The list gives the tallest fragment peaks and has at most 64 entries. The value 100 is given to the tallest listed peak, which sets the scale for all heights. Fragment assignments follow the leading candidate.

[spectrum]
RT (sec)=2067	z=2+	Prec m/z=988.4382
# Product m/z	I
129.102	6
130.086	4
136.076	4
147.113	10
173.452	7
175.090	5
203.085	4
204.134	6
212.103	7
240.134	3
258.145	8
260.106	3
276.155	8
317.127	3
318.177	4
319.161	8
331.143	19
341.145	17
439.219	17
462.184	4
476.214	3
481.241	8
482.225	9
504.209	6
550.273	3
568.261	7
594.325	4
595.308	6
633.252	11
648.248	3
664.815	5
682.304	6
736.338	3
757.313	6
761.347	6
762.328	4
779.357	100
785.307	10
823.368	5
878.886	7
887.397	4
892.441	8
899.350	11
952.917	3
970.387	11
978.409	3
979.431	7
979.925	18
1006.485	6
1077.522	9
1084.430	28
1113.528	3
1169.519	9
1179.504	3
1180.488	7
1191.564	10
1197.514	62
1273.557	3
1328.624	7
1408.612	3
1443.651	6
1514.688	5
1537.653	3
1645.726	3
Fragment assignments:
- y1 +K, 147.113
- y2 +E, 276.155
- y3 +Y, 439.219
- y4 +E, 568.261
- y5 +N, 682.304
- y6 +P, 779.357
- y7 +I, 892.441
- y8 +N, 1006.485
- y9 +A, 1077.522
- y10 +N, 1191.564
- y11 +H, 1328.624
- y11++, 664.815
- y12 +D, 1443.651
- y13 +A, 1514.688
- y14 +M, 1645.726
- y14++, 823.368
- y15++ +Q, 887.397
- y16++ +M, 952.917
- b2 +AM, 203.085
- b3 +Q, 331.143
- b4 +M, 462.184
- b6 +AD, 648.248
- b7 +H, 785.307
- b8 +N, 899.350
- b9 +A, 970.387
- b10 +N, 1084.430
- b11 +I, 1197.514
- b13 +PN, 1408.612
- b14 +E, 1537.653
- y1-H2O, 129.102
- y1-NH3, 130.086
- y2-H2O, 258.145
- y6-H2O, 761.347
- y6-NH3, 762.328
- y15-NH3++, 878.886
- b11-H2O, 1179.504
- b11-NH3, 1180.488
- a2, 175.090
- a7, 757.313
- a11, 1169.519
- parent-H2O++, 979.431
- parent-NH3++, 979.925
- internal PN, 212.103
- internal MQ, 260.106
- internal PNE, 341.145
- internal PNEY, 504.209
- internal PNEYE, 633.252
- imm Y, 136.076
Matches:
1. AMQMADHNANIPNEYEK	very high
Mods: none
Formula: C82H126N24O29S2
Calculated monoisotopic mass: 1974.8564 Da
Error: +2.8 ppm
Stretches of unproven order: none

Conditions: Species listed for the study: Sulfurospirillum multivorans and Sulfurospirillum cavolei NBRC 109482. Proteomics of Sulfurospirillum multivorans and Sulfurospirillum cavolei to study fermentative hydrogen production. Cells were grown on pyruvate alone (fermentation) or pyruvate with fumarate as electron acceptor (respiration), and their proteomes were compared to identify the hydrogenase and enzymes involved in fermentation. Sample conditions: material: cells; extract: crude extract, short SDS gel cleanup. The digesting enzyme was trypsin. Spectra from Orbitrap Fusion, fragmentation method HCD.